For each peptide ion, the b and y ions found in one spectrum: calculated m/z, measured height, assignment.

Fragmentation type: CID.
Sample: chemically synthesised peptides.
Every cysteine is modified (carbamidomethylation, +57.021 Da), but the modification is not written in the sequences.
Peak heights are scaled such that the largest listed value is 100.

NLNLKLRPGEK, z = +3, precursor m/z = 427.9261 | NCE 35
147.1128 = 5% y(1)
167.0921 = 1% y(3)^2
215.6185 = 1% y(4)^2
228.1343 = 14% b(2)
276.1554 = 1% y(2)
292.1818 = 1% b(5)^2
293.6690 = 5% y(5)^2
333.1768 = 1% y(3)
342.1772 = 3% b(3)
348.7238 = 1% b(6)^2
350.2110 = 13% y(6)^2
414.2585 = 10% y(7)^2
430.2296 = 2% y(4)
455.2613 = 3% b(4)
470.8005 = 13% y(8)^2
503.8115 = 1% b(9)^2
527.8220 = 100% y(9)^2
568.3328 = 48% b(10)^2
583.3562 = 1% b(5)
584.3641 = 36% y(10)^2
586.3307 = 2% y(5)
696.4403 = 1% b(6)
699.4148 = 5% y(6)
827.5098 = 2% y(7)
852.5414 = 1% b(7)
940.5938 = 1% y(8)
1006.6156 = 1% b(9)
1054.6367 = 1% y(9)

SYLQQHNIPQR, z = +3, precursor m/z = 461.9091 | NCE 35
152.0924 = 1% y(2)^2
175.1190 = 1% y(1)
200.6188 = 1% y(3)^2
251.1026 = 11% b(2)
257.1608 = 1% y(4)^2
303.1775 = 1% y(2)
364.1867 = 3% b(3)
382.7117 = 1% y(6)^2
400.2303 = 18% y(3)
436.2065 = 2% b(7)^2
446.7410 = 4% y(7)^2
492.7485 = 14% b(8)^2
510.7703 = 11% y(8)^2
513.3143 = 1% y(4)
541.2749 = 1% b(9)^2
567.3123 = 100% y(9)^2
605.3042 = 1% b(10)^2
620.3038 = 1% b(5)
627.3573 = 1% y(5)
648.8440 = 2% y(10)^2
757.3628 = 1% b(6)
764.4162 = 1% y(6)
871.4057 = 1% b(7)
892.4748 = 1% y(7)
984.4897 = 1% b(8)

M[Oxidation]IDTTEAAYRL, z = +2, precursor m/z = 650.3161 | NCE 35
261.1267 = 9% b(2)
288.2030 = 15% y(2)
297.1739 = 1% y(5)^2
376.1537 = 7% b(3)
412.2191 = 1% y(7)^2
451.2664 = 22% y(3)
477.2014 = 8% b(4)
520.2563 = 1% y(9)^2
522.3035 = 18% y(4)
576.7984 = 2% y(10)^2
578.2490 = 3% b(5)
584.7688 = 100% b(10)^2
593.3406 = 19% y(5)
707.2916 = 7% b(6)
722.3832 = 15% y(6)
778.3287 = 8% b(7)
823.4308 = 14% y(7)
849.3658 = 11% b(8)
924.4785 = 14% y(8)
1012.4292 = 13% b(9)
1039.5055 = 36% y(9)
1152.5895 = 1% y(10)
1168.5303 = 1% b(10)

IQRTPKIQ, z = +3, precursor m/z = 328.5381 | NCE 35
147.0764 = 4% y(1)
199.6292 = 1% b(3)^2
242.1499 = 4% b(2)
243.1577 = 3% y(4)^2
250.1530 = 14% b(4)^2
260.1605 = 1% y(2)
293.6816 = 1% y(5)^2
298.6794 = 1% b(5)^2
362.7269 = 6% b(6)^2
371.7321 = 27% y(6)^2
388.2554 = 1% y(3)
398.2510 = 1% b(3)
419.2689 = 22% b(7)^2
435.7614 = 100% y(7)^2
485.3082 = 14% y(4)
499.2987 = 1% b(4)
586.3559 = 1% y(5)
596.3515 = 1% b(5)
724.4464 = 1% b(6)